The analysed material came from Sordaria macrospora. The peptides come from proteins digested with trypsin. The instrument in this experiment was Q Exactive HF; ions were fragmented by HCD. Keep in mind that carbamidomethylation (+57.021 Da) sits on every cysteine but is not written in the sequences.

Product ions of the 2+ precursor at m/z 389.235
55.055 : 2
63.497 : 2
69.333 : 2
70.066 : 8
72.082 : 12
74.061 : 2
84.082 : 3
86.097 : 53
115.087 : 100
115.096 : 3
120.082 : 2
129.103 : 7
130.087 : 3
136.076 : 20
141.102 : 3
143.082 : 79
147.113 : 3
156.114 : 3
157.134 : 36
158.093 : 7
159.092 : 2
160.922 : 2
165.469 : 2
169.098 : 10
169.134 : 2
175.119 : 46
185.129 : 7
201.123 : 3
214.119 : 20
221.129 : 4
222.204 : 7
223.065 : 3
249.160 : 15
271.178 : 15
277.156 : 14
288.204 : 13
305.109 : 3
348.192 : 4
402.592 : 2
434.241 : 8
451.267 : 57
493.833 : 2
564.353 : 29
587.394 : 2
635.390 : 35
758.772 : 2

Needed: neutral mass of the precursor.
776.455 Da, obtained as 2 × (m/z − 1.00728).

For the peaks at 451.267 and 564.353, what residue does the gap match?
The residue matching the gap of 113.086 is leucine or isoleucine (L/I), residue mass 113.084.

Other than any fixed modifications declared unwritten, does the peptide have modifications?
No, none.

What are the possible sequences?
AAAIYLR (very high, 99%)

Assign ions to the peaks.
- 115.087: a2+
- 143.082: b2+
- 451.267: y3+
- 86.097: Imm-L/I
- 175.119: y1+
- 157.134: int(AI-CO)
- 635.390: y5+
- 564.353: y4+
- 136.076: Imm-Y
- 214.119: b3+
- 249.160: int(IY-CO)
- 271.178: y2-NH3+
- 277.156: int(IY)
- 288.204: y2+
- 434.241: y3-NH3+
- 158.093: y1-NH3+
- 185.129: int(AI)
- 348.192: int(AIY)

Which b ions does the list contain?
b2 and b3.